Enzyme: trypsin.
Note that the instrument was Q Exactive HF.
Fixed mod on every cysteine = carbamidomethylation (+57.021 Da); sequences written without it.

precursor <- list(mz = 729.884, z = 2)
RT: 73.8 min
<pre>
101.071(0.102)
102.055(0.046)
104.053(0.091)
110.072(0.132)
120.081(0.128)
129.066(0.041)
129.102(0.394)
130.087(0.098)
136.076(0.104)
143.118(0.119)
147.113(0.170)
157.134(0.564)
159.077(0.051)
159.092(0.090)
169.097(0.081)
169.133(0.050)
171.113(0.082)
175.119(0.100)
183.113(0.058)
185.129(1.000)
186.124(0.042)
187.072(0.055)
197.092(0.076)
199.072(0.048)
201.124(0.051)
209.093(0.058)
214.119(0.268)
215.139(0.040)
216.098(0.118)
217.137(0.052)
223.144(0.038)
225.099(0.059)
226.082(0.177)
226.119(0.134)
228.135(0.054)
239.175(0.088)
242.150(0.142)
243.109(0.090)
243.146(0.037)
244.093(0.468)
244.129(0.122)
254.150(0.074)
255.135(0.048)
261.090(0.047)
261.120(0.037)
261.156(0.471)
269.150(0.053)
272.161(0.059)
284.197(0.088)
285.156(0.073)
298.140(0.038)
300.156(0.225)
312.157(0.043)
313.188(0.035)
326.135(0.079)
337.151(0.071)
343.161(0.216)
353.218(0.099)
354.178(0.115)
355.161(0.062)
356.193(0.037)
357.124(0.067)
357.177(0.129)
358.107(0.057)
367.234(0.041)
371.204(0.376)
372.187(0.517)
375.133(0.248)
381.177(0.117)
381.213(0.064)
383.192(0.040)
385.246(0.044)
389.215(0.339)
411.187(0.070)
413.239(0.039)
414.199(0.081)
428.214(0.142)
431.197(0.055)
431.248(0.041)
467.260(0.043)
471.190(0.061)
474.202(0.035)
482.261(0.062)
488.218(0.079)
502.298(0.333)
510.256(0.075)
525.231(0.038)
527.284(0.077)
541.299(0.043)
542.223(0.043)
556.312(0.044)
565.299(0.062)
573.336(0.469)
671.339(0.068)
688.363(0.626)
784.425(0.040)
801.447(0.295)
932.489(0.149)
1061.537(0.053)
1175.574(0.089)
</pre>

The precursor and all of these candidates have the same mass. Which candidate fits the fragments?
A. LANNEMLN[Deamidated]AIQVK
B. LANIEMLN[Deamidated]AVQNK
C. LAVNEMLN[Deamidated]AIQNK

C = LAVNEMLN[Deamidated]AIQNK.

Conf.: almost certain
Peaks accounted for: y1 = 147.113 | y2 = 261.156 | y3 = 389.215 | y4 = 502.298 | y5 = 573.336 | y6 = 688.363 | y7 = 801.447 | y8 = 932.489 | y9 = 1061.537 | y10 = 1175.574 | b2 = 185.129 | b3 = 284.197 | b5 = 527.284 | y1-H2O = 129.102 | y1-NH3 = 130.087 | y2-H2O = 243.146 | y2-NH3 = 244.129 | y3-H2O = 371.204 | y3-NH3 = 372.187 | y5-NH3 = 556.312 | y6-NH3 = 671.339 | y7-NH3 = 784.425 | b4-NH3 = 381.213 | b5-NH3 = 510.256 | a2 = 157.134 | internal AV-CO = 143.118 | internal N[Deamidated]A-CO = 159.077 | internal AV = 171.113 | internal VN-CO = 186.124 | internal N[Deamidated]A = 187.072 | internal VN = 214.119 | internal NE-CO = 216.098 | internal NE-H2O = 226.082 | internal IQ = 242.150 | internal QN = 243.109 | internal NE = 244.093 | internal EM = 261.090 | internal AVN = 285.156 | internal LN[Deamidated]A = 300.156 | internal AIQ = 313.188 | internal VNE = 343.161 | internal IQN = 356.193 | internal NEM-H2O = 357.124 | internal NEM = 375.133 | internal LN[Deamidated]AI = 413.239 | internal AVNE = 414.199 | internal N[Deamidated]AIQ = 428.214 | internal MLN[Deamidated]A = 431.197 | internal VNEM = 474.202 | internal NEML = 488.218 | imm(Q) = 101.071 | imm(E) = 102.055 | imm(M) = 104.053